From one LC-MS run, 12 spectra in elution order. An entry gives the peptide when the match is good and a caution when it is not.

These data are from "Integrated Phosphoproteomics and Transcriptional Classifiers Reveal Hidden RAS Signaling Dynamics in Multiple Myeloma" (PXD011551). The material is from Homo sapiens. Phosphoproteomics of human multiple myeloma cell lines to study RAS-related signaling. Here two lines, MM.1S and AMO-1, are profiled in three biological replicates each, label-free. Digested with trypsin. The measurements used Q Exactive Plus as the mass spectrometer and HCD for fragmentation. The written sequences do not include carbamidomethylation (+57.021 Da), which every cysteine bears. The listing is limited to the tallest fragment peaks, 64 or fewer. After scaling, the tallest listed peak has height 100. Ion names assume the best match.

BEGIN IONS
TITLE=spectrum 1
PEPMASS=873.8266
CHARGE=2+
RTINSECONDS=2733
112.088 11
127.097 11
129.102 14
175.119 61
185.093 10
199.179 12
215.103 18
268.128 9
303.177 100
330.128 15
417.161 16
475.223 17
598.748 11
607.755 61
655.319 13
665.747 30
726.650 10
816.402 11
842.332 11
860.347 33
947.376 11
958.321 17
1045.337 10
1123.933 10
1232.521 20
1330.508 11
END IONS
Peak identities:
175.12,y1
303.18,y2
475.22,y4
958.32,y9
1330.51,y13
665.75,y13^2
215.10,b2
330.13,b3
417.16,b4
860.35,y9-H3PO4
947.38,y10-H3PO4
1232.52,y13-H3PO4
185.09,SP internal
112.09,immonium R-NH3
Top hit: VDDSPSTSGGS[Phospho]SDGDQR
Certainty: tentative
Not ruled out: VDDSPSTSGGSS[Phospho]DGDQR - tentative
Species: Homo sapiens

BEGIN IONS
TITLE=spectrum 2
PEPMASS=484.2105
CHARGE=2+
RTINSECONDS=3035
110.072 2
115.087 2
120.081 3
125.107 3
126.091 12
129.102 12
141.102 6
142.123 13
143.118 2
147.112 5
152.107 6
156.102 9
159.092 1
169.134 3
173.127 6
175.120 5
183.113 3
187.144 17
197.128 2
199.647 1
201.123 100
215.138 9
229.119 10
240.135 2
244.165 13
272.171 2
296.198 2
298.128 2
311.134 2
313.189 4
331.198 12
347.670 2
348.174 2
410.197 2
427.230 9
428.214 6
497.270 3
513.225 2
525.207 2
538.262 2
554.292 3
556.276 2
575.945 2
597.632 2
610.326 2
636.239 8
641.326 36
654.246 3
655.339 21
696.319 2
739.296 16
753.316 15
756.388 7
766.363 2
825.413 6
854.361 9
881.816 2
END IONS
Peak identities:
147.11,y1
331.20,y3
298.13,y5^2
739.30,y7
229.12,b2
129.10,y1-H2O
313.19,y3-H2O
497.27,y5-H3PO4
554.29,y6-H3PO4
641.33,y7-H3PO4
201.12,a2
Top hit: DISGPS[Phospho]PSK
Certainty: leaning
Not ruled out: DIS[Phospho]GPSPSK - doubtful
Species: Homo sapiens

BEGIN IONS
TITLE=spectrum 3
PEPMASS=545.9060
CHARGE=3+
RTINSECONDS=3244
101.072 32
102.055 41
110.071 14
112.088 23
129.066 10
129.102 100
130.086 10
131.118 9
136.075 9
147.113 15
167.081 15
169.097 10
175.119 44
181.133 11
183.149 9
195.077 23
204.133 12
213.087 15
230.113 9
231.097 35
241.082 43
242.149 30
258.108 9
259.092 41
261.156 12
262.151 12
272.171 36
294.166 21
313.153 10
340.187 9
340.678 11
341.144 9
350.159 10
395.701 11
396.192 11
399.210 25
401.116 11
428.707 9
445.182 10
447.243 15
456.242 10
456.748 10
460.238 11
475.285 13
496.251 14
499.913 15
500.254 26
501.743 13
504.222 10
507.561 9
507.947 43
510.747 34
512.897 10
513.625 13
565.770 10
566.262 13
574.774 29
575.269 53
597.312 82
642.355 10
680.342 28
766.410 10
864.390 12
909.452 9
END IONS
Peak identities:
175.12,y1
262.15,y2
399.21,y3
500.25,y4
597.31,y5
504.22,y8^2
259.09,b2
680.34,y6-H3PO4
340.68,y6-H3PO4^2
445.18,y7-NH3^2
909.45,y8-H3PO4
241.08,b2-H2O
102.06,a1
231.10,a2
101.07,immonium Q
110.07,immonium H
112.09,immonium R-NH3
Top hit: EEIQETQT[Phospho]PTHSR
Certainty: confident
Chemical formula: C63H103N20O29P
Calculated mass: 1634.6937 Da
Species: Homo sapiens

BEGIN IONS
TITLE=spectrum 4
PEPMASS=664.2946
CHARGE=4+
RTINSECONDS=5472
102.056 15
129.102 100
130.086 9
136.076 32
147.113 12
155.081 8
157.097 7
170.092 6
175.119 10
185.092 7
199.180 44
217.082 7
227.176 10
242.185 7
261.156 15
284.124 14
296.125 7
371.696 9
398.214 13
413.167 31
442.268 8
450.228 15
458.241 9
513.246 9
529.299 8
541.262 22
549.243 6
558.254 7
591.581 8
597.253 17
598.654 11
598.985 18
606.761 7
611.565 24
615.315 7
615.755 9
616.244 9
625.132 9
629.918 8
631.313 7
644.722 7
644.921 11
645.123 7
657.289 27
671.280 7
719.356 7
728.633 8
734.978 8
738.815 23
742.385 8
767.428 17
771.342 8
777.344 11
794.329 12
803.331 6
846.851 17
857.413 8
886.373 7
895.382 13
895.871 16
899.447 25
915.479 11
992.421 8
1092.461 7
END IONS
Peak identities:
147.11,y1
261.16,y2
398.21,y3
513.25,y4
742.39,y6
371.70,y6^2
857.41,y7
558.25,y9^2
629.92,y15^3
227.18,b2
767.43,b7
129.10,y1-H2O
130.09,y1-NH3
549.24,y9-H2O^2
606.76,y10-H2O^2
657.29,y11-H3PO4^2
738.82,y12-H3PO4^2
803.33,y13-H3PO4^2
846.85,y14-H3PO4^2
895.38,y15-H3PO4^2
199.18,a2
284.12,PGE internal
413.17,PGEE internal
597.25,PGEEPS internal
102.06,immonium E
136.08,immonium Y
Top hit: LLKPGEEPSEYT[Phospho]DEEDTKDHNK
Certainty: confident
Chemical formula: C109H169N28O47P
Calculated mass: 2653.1433 Da
Species: Homo sapiens

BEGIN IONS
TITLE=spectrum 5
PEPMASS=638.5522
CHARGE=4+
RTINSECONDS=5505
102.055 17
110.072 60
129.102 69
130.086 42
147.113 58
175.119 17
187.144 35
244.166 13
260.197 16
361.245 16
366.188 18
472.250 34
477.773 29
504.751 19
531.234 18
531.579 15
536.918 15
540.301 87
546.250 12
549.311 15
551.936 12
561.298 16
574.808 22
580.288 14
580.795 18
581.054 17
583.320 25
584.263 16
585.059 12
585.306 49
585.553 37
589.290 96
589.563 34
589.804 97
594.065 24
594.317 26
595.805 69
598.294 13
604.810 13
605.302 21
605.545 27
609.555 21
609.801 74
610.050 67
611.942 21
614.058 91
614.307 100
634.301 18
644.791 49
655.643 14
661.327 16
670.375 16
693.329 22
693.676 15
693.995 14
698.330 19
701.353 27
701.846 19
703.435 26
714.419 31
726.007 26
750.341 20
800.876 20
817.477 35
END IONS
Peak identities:
147.11,y1
260.20,y2
361.25,y3
703.44,y6
817.48,y7
477.77,y8^2
583.32,y10^2
472.25,b4
129.10,y1-H2O
130.09,y1-NH3
574.81,y10-NH3^2
504.75,b9-H3PO4^2
561.30,b10-H3PO4^2
644.79,b11-H3PO4^2
750.34,b13-H3PO4^2
614.06,prec-H3PO4^4
634.30,prec-NH3^4
110.07,immonium H
614.31,prec-H3PO4^4 13C
Top hit: LRSDSHS[Phospho]RSLS[Phospho]PNHNTLQTLK
Certainty: doubtful
Not ruled out: LRSDSHSRS[Phospho]LS[Phospho]PNHNTLQTLK - doubtful; LRSDS[Phospho]HSRSLS[Phospho]PNHNTLQTLK - doubtful
Species: Homo sapiens

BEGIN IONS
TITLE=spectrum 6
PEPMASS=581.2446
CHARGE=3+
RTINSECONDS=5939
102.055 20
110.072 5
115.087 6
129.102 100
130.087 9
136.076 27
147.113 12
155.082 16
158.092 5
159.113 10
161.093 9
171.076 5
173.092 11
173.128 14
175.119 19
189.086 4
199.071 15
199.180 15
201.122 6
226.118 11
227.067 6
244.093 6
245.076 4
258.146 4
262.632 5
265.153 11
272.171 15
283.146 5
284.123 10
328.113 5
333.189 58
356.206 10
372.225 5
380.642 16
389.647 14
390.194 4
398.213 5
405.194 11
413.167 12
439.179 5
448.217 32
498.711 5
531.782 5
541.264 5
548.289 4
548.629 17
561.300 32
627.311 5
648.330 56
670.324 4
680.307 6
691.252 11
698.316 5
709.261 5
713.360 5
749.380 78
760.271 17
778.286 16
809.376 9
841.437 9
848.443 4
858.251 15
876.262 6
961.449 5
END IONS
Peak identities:
175.12,y1
333.19,y3
448.22,y4
561.30,y5
648.33,y6
749.38,y7
848.44,y8
158.09,y1-NH3
398.21,b4-H3PO4
709.26,b7-H3PO4
876.26,b8-H2O
498.71,b10-H3PO4^2
Top hit: S[Phospho]RTAS[Phospho]GSSVTSLDGTR
Certainty: tentative
Not ruled out: S[Phospho]RTASGS[Phospho]SVTSLDGTR - doubtful; SRT[Phospho]AS[Phospho]GSSVTSLDGTR - doubtful; SRTAS[Phospho]GS[Phospho]SVTSLDGTR - doubtful

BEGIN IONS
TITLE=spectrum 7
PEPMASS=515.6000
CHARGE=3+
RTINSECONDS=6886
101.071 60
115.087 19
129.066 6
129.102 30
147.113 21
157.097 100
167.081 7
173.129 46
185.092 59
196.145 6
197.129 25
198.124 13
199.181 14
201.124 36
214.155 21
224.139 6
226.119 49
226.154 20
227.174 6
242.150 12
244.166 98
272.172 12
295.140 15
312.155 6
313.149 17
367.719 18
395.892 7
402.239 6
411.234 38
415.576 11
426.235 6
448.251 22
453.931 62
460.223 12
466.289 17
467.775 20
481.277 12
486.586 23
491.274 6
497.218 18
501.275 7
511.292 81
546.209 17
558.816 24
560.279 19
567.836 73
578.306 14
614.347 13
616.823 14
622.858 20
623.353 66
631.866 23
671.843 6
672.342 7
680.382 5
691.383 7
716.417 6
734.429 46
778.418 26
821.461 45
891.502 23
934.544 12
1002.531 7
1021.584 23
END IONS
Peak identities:
147.11,y1
244.17,y2
460.22,y8^2
560.28,y10^2
616.82,y11^2
486.59,y13^3
185.09,b2
313.15,b3
426.24,b4
129.10,y1-H2O
226.15,y2-H2O
481.28,y5-H3PO4
734.43,y7-H3PO4
367.72,y7-H3PO4^2
821.46,y8-H3PO4
411.23,y8-H3PO4^2
934.54,y9-H3PO4
467.78,y9-H3PO4^2
1021.58,y10-H3PO4
511.29,y10-H3PO4^2
567.84,y11-H3PO4^2
631.87,y12-H3PO4^2
671.84,y12-H2O^2
672.34,y12-NH3^2
680.38,y13-H3PO4^2
167.08,b2-H2O
295.14,b3-H2O
558.82,b11-H2O^2
157.10,a2
173.13,LS-CO internal
198.12,PQ-CO internal
201.12,LS internal
214.16,QL-CO internal
226.12,PQ internal
242.15,QL internal
101.07,immonium Q
Top hit: SPQLSLSPRPAS[Phospho]PK
Certainty: confident
Chemical formula: C64H110N19O23P
Calculated mass: 1543.7760 Da
Species: Homo sapiens

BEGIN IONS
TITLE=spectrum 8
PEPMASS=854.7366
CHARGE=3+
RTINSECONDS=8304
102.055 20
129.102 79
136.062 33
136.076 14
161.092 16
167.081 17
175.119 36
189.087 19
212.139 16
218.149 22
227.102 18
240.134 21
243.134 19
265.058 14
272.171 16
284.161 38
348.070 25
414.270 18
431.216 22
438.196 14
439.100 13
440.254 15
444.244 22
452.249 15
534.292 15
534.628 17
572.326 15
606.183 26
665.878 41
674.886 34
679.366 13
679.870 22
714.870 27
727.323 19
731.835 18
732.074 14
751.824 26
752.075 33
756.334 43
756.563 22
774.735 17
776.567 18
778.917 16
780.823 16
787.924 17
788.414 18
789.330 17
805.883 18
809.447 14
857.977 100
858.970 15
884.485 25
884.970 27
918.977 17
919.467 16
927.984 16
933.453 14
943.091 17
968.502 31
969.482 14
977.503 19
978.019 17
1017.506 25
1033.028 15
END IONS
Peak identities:
218.15,y2
444.24,y4
714.87,y12^2
933.45,y16^2
189.09,b2
431.22,b4
969.48,b17^2
129.10,y1-H2O
440.25,y8-H3PO4^2
665.88,y12-H3PO4^2
778.92,y14-H3PO4^2
884.49,y16-H3PO4^2
1017.51,y18-H3PO4^2
284.16,b3-H2O
161.09,a2
438.20,PNPE internal
452.25,PPEK internal
102.06,immonium E
Top hit: TSLEVS[Phospho]PNPEPPEKPVRT[Phospho]PEAK
Certainty: fairly confident
Chemical formula: C105H174N28O42P2
Calculated mass: 2561.1816 Da
Species: Homo sapiens

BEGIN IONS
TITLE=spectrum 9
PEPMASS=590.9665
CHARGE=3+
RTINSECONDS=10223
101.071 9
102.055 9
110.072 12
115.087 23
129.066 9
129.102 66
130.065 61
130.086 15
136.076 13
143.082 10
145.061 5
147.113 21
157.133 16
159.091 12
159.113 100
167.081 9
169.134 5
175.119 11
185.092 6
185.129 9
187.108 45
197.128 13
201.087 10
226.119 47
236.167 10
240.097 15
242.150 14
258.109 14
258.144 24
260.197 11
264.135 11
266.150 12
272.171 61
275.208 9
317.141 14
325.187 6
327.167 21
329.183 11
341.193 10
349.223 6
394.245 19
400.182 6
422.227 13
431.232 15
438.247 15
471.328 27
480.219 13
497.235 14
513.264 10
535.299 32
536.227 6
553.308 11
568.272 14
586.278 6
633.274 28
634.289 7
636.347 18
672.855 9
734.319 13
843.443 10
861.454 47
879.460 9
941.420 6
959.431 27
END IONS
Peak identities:
175.12,y1
272.17,y2
536.23,y4
633.27,y5
317.14,y5^2
734.32,y6
959.43,y8
480.22,y8^2
187.11,b2
258.14,b3
329.18,b4
586.28,b7
341.19,y3-H3PO4
438.25,y4-H3PO4
535.30,y5-H3PO4
636.35,y6-H3PO4
861.45,y8-H3PO4
941.42,y8-H2O
431.23,y8-H3PO4^2
672.86,y13-H3PO4^2
497.24,b6-H2O
568.27,b7-H2O
159.11,a2
115.09,AA-CO internal
129.07,GA internal
143.08,AA internal
157.13,AL-CO internal
185.13,AL internal
201.09,AE internal
226.12,PQ internal
240.10,AEG-H2O internal
242.15,VAA internal
258.11,AEG internal
327.17,PQT internal
101.07,immonium Q
102.06,immonium E
Top hit: SVAAEGALLPQTPPS[Phospho]PR
Certainty: confident
Chemical formula: C74H124N21O27P
Calculated mass: 1769.8713 Da
Species: Homo sapiens

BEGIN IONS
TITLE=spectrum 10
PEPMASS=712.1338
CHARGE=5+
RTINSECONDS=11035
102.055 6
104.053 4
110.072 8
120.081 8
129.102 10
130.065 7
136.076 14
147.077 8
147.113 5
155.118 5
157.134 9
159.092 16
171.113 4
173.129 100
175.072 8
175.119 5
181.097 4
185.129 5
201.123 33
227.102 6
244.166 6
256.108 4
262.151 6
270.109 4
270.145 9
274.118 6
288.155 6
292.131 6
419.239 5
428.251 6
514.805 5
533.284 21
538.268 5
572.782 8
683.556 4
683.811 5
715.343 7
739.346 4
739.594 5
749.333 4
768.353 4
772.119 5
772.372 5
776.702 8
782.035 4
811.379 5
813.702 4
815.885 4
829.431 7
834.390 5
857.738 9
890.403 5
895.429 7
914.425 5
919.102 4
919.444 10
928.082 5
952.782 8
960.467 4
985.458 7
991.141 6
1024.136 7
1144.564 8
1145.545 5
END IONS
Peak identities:
175.12,y1
419.24,y3
829.43,y7
960.47,y8
1144.56,y10
572.78,y10^2
890.40,y23^3
928.08,y24^3
985.46,y26^3
201.12,b2
288.16,b3
270.15,b3-H2O
173.13,a2
147.08,SS-CO internal
157.13,AL-CO internal
175.07,SS internal
185.13,AL internal
102.06,immonium E
104.05,immonium M
110.07,immonium H
120.08,immonium F
Top hit: SLSSLDTALAELRENHGQADHS[Phospho]PSMTATHFPR
Certainty: tentative
Not ruled out: SLSS[Phospho]LDTALAELRENHGQADHSPSMTATHFPR - doubtful; SLSSLDT[Phospho]ALAELRENHGQADHSPSMTATHFPR - doubtful

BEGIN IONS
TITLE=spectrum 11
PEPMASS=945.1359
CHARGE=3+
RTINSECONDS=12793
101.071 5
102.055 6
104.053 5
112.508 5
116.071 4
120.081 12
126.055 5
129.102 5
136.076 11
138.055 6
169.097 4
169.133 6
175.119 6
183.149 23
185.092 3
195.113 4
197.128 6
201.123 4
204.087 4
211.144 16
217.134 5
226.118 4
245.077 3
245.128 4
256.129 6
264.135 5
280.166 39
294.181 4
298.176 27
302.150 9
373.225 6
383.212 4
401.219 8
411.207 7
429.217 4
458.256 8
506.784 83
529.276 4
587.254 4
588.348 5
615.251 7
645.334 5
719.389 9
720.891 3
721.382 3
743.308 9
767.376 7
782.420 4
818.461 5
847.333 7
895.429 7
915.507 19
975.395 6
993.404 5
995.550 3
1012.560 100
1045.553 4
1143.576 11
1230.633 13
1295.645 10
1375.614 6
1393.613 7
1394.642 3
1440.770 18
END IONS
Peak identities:
175.12,y1
588.35,y6
719.39,y7
818.46,y8
915.51,y9
458.26,y9^2
1012.56,y10
506.78,y10^2
1230.63,y12
1440.77,y14
720.89,y14^2
993.40,b9
1393.61,b13
245.13,y2-NH3
401.22,y8-NH3^2
767.38,b8-H3PO4
847.33,b8-H2O
895.43,b9-H3PO4
975.40,b9-H2O
1295.65,b13-H3PO4
1375.61,b13-H2O
169.13,VP-CO internal
183.15,PL-CO internal
185.09,SP internal
195.11,PP internal
197.13,VP internal
201.12,LS internal
211.14,PL internal
226.12,QP internal
280.17,PLS-H2O internal
294.18,PPV internal
298.18,PLS internal
302.15,PFG internal
429.22,PLSM internal
615.25,PPS[Phospho]PGV internal
101.07,immonium Q
104.05,immonium M
120.08,immonium F
136.08,immonium Y
Top hit: YSPPS[Phospho]PGVQPFGVPLSMPPVMAAALSR
Certainty: tentative
Not ruled out: YS[Phospho]PPSPGVQPFGVPLSMPPVMAAALSR - tentative
Species: Homo sapiens

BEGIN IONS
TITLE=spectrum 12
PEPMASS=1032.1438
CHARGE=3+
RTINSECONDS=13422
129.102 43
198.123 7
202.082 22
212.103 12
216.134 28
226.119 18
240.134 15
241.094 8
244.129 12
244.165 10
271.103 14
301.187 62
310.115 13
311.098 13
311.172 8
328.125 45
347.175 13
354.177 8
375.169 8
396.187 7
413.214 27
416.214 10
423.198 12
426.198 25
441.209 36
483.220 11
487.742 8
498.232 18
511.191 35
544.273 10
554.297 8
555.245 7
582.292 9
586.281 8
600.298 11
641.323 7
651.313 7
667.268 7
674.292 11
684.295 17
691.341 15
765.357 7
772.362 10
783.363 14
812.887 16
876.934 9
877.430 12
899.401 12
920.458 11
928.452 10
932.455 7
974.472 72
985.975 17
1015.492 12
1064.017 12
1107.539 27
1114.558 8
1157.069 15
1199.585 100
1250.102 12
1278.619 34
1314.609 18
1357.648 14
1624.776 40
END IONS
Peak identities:
244.17,y2
301.19,y3
416.21,y4
544.27,y5
691.34,y6
974.47,y8
487.74,y8^2
1199.59,y10
600.30,y10^2
1314.61,y11
1624.78,y14
812.89,y14^2
876.93,y15^2
920.46,y16^2
985.98,y17^2
1064.02,y19^2
1107.54,y20^2
1157.07,y21^2
1250.10,y23^2
1278.62,y24^2
202.08,b2
129.10,y1-H2O
271.10,b3-H3PO4
328.13,b4-H3PO4
441.21,b5-H3PO4
498.23,b6-H3PO4
684.30,b8-H3PO4
783.36,b9-H3PO4
198.12,PQ-CO internal
212.10,PN internal
216.13,SK internal
226.12,PQ internal
244.13,VSG internal
311.17,PNV internal
347.18,MSK internal
375.17,SGVM internal
426.20,PNVD internal
651.31,PNVDPQ internal
674.29,PWFQD internal
877.43,y15^2 13C
Top hit: SNS[Phospho]GLGGEVSGVMSKPNVDPQPWFQDGPK
Certainty: fairly confident
Not ruled out: S[Phospho]NSGLGGEVSGVMSKPNVDPQPWFQDGPK - doubtful
Chemical formula: C131H201N36O47PS
Calculated mass: 3093.3903 Da
Species: Homo sapiens